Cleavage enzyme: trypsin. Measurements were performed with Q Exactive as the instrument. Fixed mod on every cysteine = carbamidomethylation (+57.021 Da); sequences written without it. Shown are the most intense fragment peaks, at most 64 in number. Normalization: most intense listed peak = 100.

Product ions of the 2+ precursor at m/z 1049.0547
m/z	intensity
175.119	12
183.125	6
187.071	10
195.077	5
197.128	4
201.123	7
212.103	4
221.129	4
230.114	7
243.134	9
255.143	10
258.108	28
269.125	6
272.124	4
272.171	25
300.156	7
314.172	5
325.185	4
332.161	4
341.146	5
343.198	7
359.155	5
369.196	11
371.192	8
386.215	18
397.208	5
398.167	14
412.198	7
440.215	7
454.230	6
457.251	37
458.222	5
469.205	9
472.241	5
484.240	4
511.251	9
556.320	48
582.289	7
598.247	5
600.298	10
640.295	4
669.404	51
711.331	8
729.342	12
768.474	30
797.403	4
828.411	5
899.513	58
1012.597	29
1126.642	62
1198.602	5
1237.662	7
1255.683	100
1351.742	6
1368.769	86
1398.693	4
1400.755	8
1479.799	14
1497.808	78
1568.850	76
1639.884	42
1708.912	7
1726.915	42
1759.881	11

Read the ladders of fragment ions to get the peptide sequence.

The precursor at m/z 1049.0547 with charge 2+ has a neutral mass of 2096.095 Da.

y series (read from the C-terminus; start 19.018, water plus a proton):
y1 175.119: +156.101 = R
y2 272.171: +97.052 = P
y3 386.215: +114.044 = N
y4 457.251: +71.036 = A
y5 556.320: +99.069 = V
y6 669.404: +113.084 = L/I
y7 768.474: +99.070 = V
y8 899.513: +131.039 = M
y9 1012.597: +113.084 = L/I
y10 1126.642: +114.045 = N
y11 1255.683: +129.041 = E
y12 1368.769: +113.086 = L/I
y13 1497.808: +129.039 = E
y14 1568.850: +71.042 = A
y15 1639.884: +71.034 = A
y16 1726.915: +87.031 = S
Taking the last y ion from MH+ leaves 370.19 = an unresolved gap

b-ion ladder, read starting at the N-terminus, from a single proton (1.007):
b(n) 258.108: +257.101 = possibly A + W, or C(+57.02) + P, or E + Q
b(n) 371.192: +113.084 = L/I
b(n) 458.222: +87.030 = S
b(n) 600.298: +142.076 = a mass that would fit A + A
b(n) 729.342: +129.044 = E
b(n) 1198.602: +469.260 = an unresolved gap

That gives [gap 257.101]LSAAELENLMVLVANPR; these steps do not settle the rest. Any L could be I.

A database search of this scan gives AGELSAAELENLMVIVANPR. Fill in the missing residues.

Gap 257.101 -> AGE (257.101)
The peptide's calculated mass is 2096.094 Da.

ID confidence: confident, 99%
Fragment assignments:
1255.683: y11
1368.769: y12
1497.808: y13
1568.850: y14
1126.642: y10
899.513: y8
669.404: y6
556.320: y5
1726.915: y16
1639.884: y15
457.251: y4
768.474: y7
1012.597: y9
258.108: b3
272.171: y2
386.215: y3
1479.799: y13-18
729.342: b8
175.119: y1
187.071: GE internal
255.143: y2-17
600.298: b7
243.134: EL internal
511.251: b6-18
711.331: b8-18
371.192: b4
300.156: GEL internal
582.289: b7-18
1708.912: y16-18
230.114: a3
343.198: a4
440.215: b5-18
1237.662: y11-18
201.123: LS internal
1351.742: y12-17
359.155: SAAE internal
1198.602: b12
314.172: AEL internal
458.222: b5
272.124: AAE internal
212.103: NP internal